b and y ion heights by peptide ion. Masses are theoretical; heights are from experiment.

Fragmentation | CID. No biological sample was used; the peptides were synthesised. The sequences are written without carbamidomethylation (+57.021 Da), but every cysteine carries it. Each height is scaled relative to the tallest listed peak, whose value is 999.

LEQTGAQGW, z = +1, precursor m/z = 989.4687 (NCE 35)
371.1925 70 b3
390.1772 80 y3
461.2143 50 y4
472.2402 90 b4
518.2358 130 y5
529.2617 70 b5
600.2988 410 b6
619.2834 490 y6
728.3574 999 b7
747.3420 549 y7
785.3788 579 b8
876.3846 30 y8

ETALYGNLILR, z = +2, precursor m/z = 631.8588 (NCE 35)
231.0975 20 b2
288.2030 160 y2
302.1347 70 b3
401.2871 130 y3
415.2187 80 b4
424.7531 20 y7(2+)
481.2951 40 y8(2+)
514.3712 70 y4
516.8137 50 y9(2+)
567.3375 10 y10(2+)
578.2820 160 b5
685.4355 999 y6
848.4988 679 y7
862.4305 30 b8
961.5829 80 y8
975.5146 40 b9
1032.6200 70 y9
1088.5986 30 b10

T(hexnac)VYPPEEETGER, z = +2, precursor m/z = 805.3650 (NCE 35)
404.2027 20 b2
462.2307 10 y4
522.2357 999 y9(2+)
567.2661 200 b3
591.2733 10 y5
603.7673 769 y10(2+)
720.3159 10 y6
946.4113 40 y8
1043.4640 909 y9
1206.5273 220 y10

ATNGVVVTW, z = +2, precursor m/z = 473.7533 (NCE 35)
173.0921 20 b2
205.0972 909 y1
306.1448 999 y2
344.1565 30 b4
405.2133 20 y3
443.2249 40 b5
603.3501 20 y5
641.3617 410 b7
742.4094 619 b8
774.4145 40 y7

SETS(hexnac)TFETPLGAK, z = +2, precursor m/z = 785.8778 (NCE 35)
275.1714 130 y3
318.1296 140 b3
388.2554 20 y4
431.7371 10 y8(2+)
482.2609 10 y9(2+)
485.3082 879 y5
586.3559 999 y6
608.2410 10 b4
627.3167 20 y10(2+)
677.8405 320 y11(2+)
709.2886 10 b5
715.3985 759 y7
742.3618 40 y12(2+)
862.4669 809 y8
963.5146 320 y9
985.3997 90 b7
1086.4474 50 b8
1253.6260 60 y10
1296.5842 30 b10
1354.6737 30 y11
1424.6427 20 b12

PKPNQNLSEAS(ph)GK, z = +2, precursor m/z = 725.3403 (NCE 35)
226.1550 20 b2
564.2401 60 y10(2+)
612.7665 40 y11(2+)
658.2444 20 y6
676.8139 999 y12(2+)
792.4363 20 b7
1008.5109 20 b9
1127.4729 30 y10
1224.5256 50 y11

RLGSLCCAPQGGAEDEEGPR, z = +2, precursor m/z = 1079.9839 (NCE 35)
329.1932 110 y3
458.2358 100 y4
527.3300 10 b5
587.2784 460 y5
687.3607 20 b6
702.3053 150 y6
831.3479 10 y7
847.3913 50 b7
873.3645 40 y16(2+)
902.3850 30 y8
918.4284 160 b8
959.4065 40 y9
1015.4812 120 b9
1016.4279 100 y10
1143.5398 80 b10
1144.4866 30 y11
1200.5613 50 b11
1241.5393 190 y12
1257.5826 40 b12
1312.5764 80 y13
1328.6198 40 b13
1457.6624 230 b14
1472.6071 30 y14
1572.6893 999 b15
1632.6377 20 y15
1701.7319 220 b16
1745.7218 20 y16
1830.7745 380 b17
1832.7538 30 y17
1887.7960 50 b18
1889.7753 50 y18
1984.8488 20 b19

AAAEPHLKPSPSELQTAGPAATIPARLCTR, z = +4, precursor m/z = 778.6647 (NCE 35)
343.1612 40 b4
437.2398 20 y7(2+)
442.9152 30 y12(3+)
493.7818 20 y8(2+)
519.6071 10 b15(3+)
544.3057 50 y9(2+)
549.2814 20 y4
550.2984 30 b11(2+)
577.2729 30 b6
579.8242 50 y10(2+)
593.8144 40 b12(2+)
599.6649 30 y17(3+)
615.3428 30 y11(2+)
628.3268 10 b19(3+)
658.3357 90 b13(2+)
663.8692 500 y12(2+)
671.6897 10 y19(3+)
675.6848 20 b21(3+)
690.3569 100 b7
692.3799 999 y13(2+)
704.0406 110 y20(3+)
705.3824 70 y5
709.3674 20 b22(3+)
714.8777 160 b14(2+)
727.8984 739 y14(2+)
733.0513 40 y21(3+)
747.0621 40 b23(3+)
765.4022 60 y22(3+)
803.0920 40 b25(3+)
808.1005 110 y23(3+)
818.4519 60 b8
829.4308 190 b16(2+)
842.4516 529 y16(2+)
845.7952 40 y24(3+)
864.9494 220 b17(2+)
873.4724 20 y7
891.4816 10 y25(3+)
893.4601 150 b18(2+)
898.9936 170 y17(2+)
915.5047 20 b9
923.8325 659 y26(3+)
946.1640 30 b28(3+)
963.5149 20 y18(2+)
966.8467 30 y27(3+)
977.5051 20 b20(2+)
990.5257 20 y28(3+)
1002.5367 60 b10
1007.0309 10 y19(2+)
1014.2047 20 y29(3+)
1055.5574 40 y20(2+)
1087.6041 30 y9
1099.0734 10 y21(2+)
1099.5895 10 b11
1147.5997 70 y22(2+)
1186.6215 10 b12
1211.6472 10 y23(2+)
1315.6641 40 b13
1428.7482 20 b14

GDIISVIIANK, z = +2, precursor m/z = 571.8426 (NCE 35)
261.1557 120 y2
286.1397 190 b3
329.2183 20 y6(2+)
332.1928 240 y3
372.7343 20 y7(2+)
399.2238 270 b4
429.2764 20 y8(2+)
445.2769 350 y4
486.2558 180 b5
543.3319 999 y10(2+)
558.3610 380 y5
585.3243 180 b6
657.4294 180 y6
698.4083 320 b7
744.4614 719 y7
811.4924 270 b8
857.5455 310 y8
882.5295 220 b9
970.6295 20 y9
996.5724 80 b10

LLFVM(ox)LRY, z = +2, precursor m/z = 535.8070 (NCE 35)
182.0812 210 y1
227.1754 330 b2
338.1823 70 y2
374.2438 140 b3
422.7229 829 y6(2+)
445.2701 649 b7(2+)
451.2664 110 y3
473.3122 80 b4
479.2650 170 y7(2+)
598.3018 260 y4
620.3477 70 b5
697.3702 320 y5
733.4317 40 b6
844.4386 999 y6
889.5328 340 b7
957.5226 100 y7

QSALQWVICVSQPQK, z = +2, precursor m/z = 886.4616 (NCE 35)
287.1350 34 b3
372.2242 610 y3
400.2191 68 b4
500.2827 220 y4
528.2776 102 b5
529.7868 34 y9(2+)
587.3148 593 y5
686.3832 237 y6
714.3569 119 b6
743.3978 17 y12(2+)
778.9163 51 y13(2+)
813.4254 254 b7
822.4323 68 y14(2+)
846.4138 999 y7
926.5094 220 b8
959.4979 863 y8
1058.5663 559 y9
1086.5400 102 b9
1185.6085 288 b10
1244.6456 593 y10
1272.6405 322 b11
1372.7042 203 y11
1400.6991 339 b12
1485.7882 68 y12
1497.7518 17 b13
1556.8253 34 y13
1625.8104 51 b14

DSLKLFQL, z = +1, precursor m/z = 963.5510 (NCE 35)
316.1503 40 b3
444.2453 200 b4
520.3130 30 y4
557.3293 589 b5
648.4079 260 y5
704.3978 999 b6
761.4920 130 y6
832.4564 839 b7
848.5240 360 y7